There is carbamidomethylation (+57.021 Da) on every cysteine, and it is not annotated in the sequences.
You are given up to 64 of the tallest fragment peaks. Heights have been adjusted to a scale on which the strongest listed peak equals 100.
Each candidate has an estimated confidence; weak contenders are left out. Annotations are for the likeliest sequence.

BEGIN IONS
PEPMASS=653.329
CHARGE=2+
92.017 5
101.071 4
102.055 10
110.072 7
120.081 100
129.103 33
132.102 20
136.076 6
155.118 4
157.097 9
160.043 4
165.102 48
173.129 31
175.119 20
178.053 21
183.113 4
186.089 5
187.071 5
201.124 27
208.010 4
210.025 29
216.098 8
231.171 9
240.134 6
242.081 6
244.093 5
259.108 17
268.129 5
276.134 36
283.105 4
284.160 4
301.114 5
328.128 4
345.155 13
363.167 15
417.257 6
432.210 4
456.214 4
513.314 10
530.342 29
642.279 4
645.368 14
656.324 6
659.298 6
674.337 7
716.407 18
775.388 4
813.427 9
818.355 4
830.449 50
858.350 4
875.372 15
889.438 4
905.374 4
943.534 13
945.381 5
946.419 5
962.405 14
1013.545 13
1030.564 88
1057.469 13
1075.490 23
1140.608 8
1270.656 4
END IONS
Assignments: immonium E (102.055); y1 (132.102); a2 (173.129); b2-H2O (183.113); b2 (201.124); y2 (231.171); b3-H2O (284.160); b6-H2O (656.324); b6 (674.337); b7 (775.388); b10 (1075.490)
Rank 1: ISTDKETNEGVL
Estimated confidence: probable
Runners-up: none close
Modifications: none | Chemical formula: C54H92N14O23 | Matched intensity: 16% | Backbone bonds with an ion: 5 of 11 | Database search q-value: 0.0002 | From protein: Desmocollin-3 (DSC3, Q14574) | Species: Homo sapiens | Specificity: one end was not made by the enzyme

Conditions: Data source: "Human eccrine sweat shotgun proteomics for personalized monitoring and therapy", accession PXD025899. The sample derives from Homo sapiens. Acetonitrile protein precipitation, DTT/iodoacetamide, two-step trypsin digestion, C18 ZipTip desalting, MassPREP digest standard spike; nanoLC M-Class HSS T3 C18 180 min gradient, Q Exactive Plus, positive DDA top10; pooled libraries in split m/z ranges. Experimental condition: material: eccrine sweat; clinical group: healthy. Protein digestion was performed with trypsin. Analysis was carried out on Q Exactive Plus. The software merged each recognised isotope cluster into one peak at charge 1.